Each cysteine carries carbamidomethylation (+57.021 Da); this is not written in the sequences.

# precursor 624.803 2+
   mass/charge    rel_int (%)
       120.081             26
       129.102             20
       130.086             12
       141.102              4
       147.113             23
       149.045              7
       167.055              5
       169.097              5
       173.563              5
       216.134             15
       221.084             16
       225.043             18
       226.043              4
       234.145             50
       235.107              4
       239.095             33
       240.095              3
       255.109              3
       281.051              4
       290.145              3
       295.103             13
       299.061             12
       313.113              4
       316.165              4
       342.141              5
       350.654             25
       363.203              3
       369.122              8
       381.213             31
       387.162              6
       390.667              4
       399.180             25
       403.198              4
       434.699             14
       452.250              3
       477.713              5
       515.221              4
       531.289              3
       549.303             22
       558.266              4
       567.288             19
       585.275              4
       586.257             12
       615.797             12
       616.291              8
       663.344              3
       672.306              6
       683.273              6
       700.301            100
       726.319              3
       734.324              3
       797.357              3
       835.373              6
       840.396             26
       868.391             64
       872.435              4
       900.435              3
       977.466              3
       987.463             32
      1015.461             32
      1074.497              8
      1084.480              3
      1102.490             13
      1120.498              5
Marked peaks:
147.113: y1 +K
234.145: y2 +S
381.213: y3 +F
452.250: y4 +A
549.303: y5 +P
663.344: y6 +N
977.466: y9 +DQA
567.288: y10++ +R
387.162: b3 +DRD
515.221: b4 +Q
586.257: b5 +A
700.301: b6 +N
350.654: b6++
797.357: b7 +P
399.180: b7++
868.391: b8 +A
434.699: b8++
1015.461: b9 +F
1102.490: b10 +S
129.102: y1-H2O
130.086: y1-NH3
216.134: y2-H2O
363.203: y3-H2O
531.289: y5-H2O
255.109: b2-NH3
683.273: b6-NH3
342.141: b6-NH3++
390.667: b7-NH3++
1084.480: b10-H2O
558.266: a5
672.306: a6
840.396: a8
987.463: a9
1074.497: a10
615.797: precursor-H2O++
616.291: precursor-NH3++
141.102: int PA-CO
169.097: int PA
235.107: int FS
316.165: int PAF
403.198: int PAFS
120.081: immonium F
Candidates: {"DRDQANPAFSK": "firm, 99%"}
Formula: C52H81N17O19
Theoretical neutral mass: 1247.5895 Da
Cleavages seen: 10 of 10
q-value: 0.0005
Precursor neutral mass: 1247.591 Da
Order taken from the database: none

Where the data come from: Protease: trypsin. The experiment used Orbitrap Fusion as its mass spectrometer.